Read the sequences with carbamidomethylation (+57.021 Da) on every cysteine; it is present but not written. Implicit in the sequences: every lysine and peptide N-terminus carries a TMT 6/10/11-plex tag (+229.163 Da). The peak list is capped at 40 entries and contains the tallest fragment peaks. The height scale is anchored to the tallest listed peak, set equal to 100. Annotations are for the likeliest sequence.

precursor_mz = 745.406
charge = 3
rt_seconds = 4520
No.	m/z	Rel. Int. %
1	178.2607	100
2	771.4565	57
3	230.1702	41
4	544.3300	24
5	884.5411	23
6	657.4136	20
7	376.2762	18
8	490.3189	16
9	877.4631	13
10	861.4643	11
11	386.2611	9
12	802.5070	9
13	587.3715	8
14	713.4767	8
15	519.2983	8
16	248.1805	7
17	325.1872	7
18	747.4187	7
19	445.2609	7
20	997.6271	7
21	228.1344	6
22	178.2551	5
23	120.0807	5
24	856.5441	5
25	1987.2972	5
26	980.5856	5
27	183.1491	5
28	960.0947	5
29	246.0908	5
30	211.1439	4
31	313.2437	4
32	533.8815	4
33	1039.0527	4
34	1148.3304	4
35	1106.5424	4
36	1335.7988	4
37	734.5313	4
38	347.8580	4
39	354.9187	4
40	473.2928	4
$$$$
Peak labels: 376.2762: y1 | 490.3189: y2 | 747.4187: y4 | 861.4643: y5 | 1106.5424: y7 | 445.2609: b2 | 544.3300: b3 | 657.4136: b4 | 771.4565: b5 | 884.5411: b6 | 997.6271: b7 | 473.2928: y2-NH3 | 856.5441: a6 | 228.1344: internal LN | 246.0908: internal MN | 230.1702: cleaved tag
Candidates: {"QSVLNIIMNMNEQNK": 0.99}
Formula: C89[13C]8H166N24[15N]2O29S2 | Theoretical neutral mass: 2233.1965 Da | Matched intensity: 52% | Bond coverage: 11 of 14 | Species: Cricetulus griseus | Stretches of unproven order: Q1-S2, N9-M10, E12-Q13

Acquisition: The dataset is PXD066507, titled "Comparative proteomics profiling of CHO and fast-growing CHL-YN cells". Sample species: Cricetulus griseus. Sample details: tmt channels: CHO-K1-IgG cells, CHL-YN-IgG cells, lung tissue (triplicates); fraction: 23. Peptides were generated by digestion with trypsin. Setup: Orbitrap Fusion Lumos, HCD.